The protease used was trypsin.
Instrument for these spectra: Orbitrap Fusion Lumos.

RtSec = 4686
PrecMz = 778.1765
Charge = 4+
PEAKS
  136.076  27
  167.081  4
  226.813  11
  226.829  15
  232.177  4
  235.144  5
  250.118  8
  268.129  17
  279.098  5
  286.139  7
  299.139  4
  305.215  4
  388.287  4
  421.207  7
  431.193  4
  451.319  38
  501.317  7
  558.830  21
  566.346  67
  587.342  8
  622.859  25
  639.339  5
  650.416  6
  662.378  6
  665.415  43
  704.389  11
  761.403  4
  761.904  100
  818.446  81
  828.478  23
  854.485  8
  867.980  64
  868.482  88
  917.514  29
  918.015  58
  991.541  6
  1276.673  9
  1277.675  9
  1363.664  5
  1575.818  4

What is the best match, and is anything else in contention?
- (tmtpro)-TYK(tmtpro)DGAYDLVVPSTYYVDK(tmtpro) (prob. 0.99)

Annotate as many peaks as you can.
- Imm-Y, 136.08
- internal PST-H2O, 268.13
- internal YD, 279.10
- internal PST, 286.14
- cleaved tag, 305.22
- y1, 451.32
- b3++, 501.32
- b4++, 558.83
- y2, 566.35
- b5++, 587.34
- b6++, 622.86
- y3, 665.42
- b7++, 704.39
- b8++, 761.90
- b9++, 818.45
- y4, 828.48
- b10++, 867.98
- b10++ isotope, 868.48
- b11++, 917.51
- b11++ isotope, 918.02
- y5, 991.54
- y8, 1276.67
- y8 isotope, 1277.68

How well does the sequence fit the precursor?
By calculation the m/z is 778.1783, which means an error of -2.3 ppm.

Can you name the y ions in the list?
y1, y2, y3, y4, y5 and y8.

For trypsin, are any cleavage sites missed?
Yes; the enzyme missed 1, after K3.

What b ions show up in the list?
b3, b4, b5, b6, b7, b8, b9, b10 and b11.